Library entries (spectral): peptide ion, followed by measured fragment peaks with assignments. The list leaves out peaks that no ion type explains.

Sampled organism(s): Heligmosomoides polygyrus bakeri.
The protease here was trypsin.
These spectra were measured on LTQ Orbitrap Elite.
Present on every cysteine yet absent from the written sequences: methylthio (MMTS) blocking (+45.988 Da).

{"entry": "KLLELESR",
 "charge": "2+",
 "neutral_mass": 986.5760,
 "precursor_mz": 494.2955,
 "data": [[746.40, 100, "y6"], [859.49, 63, "y7"], [633.32, 32, "y5"], [485.78, 29, "precursor-17^2+"], [504.28, 19, "y4"], [262.15, 18, "y2"], [242.18, 12, "b2"], [225.16, 8, "b2-17"], [355.27, 7, "b3"], [391.19, 6, "y3"], [175.12, 5, "y1"], [337.26, 4, "b3-18"], [214.19, 3, "a2"], [615.31, 2, "y5-18"], [327.27, 2, "a3"]]}
Est. probability: 99%

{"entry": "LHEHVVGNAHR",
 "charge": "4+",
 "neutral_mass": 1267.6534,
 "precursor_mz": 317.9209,
 "data": [[554.28, 100, "y5"], [386.16, 57, "HEH-18 internal"], [404.17, 44, "HEH internal"], [110.07, 31, "imm. H"], [653.35, 29, "y6"], [312.18, 28, "y2"], [327.18, 28, "y6^2+"], [175.12, 25, "y1"], [503.24, 24, "HEHV internal"], [267.11, 23, "HE internal"], [277.64, 23, "y5^2+"], [383.22, 19, "y3"], [517.25, 17, "b4"], [497.26, 17, "y4"], [537.25, 16, "y5-17"], [380.19, 15, "b3"], [156.59, 10, "y2^2+"], [192.11, 9, "y3^2+"], [259.13, 9, "b4^2+"], [269.13, 7, "y5-17^2+"], [636.32, 7, "y6-17"], [489.26, 6, "a4"], [366.18, 5, "EHV internal"]]}
Est. probability: 99%

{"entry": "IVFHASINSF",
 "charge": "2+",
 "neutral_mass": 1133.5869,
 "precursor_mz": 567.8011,
 "data": [[120.08, 100, "imm. F"], [882.47, 97, "b8"], [166.09, 95, "y1"], [253.12, 94, "y2"], [185.16, 64, "a2"], [110.07, 59, "imm. H"], [655.36, 53, "b6"], [750.43, 51, "b7-18"], [768.43, 40, "b7"], [213.16, 32, "b2"], [637.34, 31, "b6-18"], [905.41, 28, "y8-17"], [969.51, 25, "b9"], [497.29, 22, "b4"], [349.15, 22, "y3-18"], [951.51, 17, "b9-18"], [356.17, 17, "FHA internal"], [202.08, 16, "NS internal"], [235.11, 15, "y2-18"]]}
Est. probability: 99%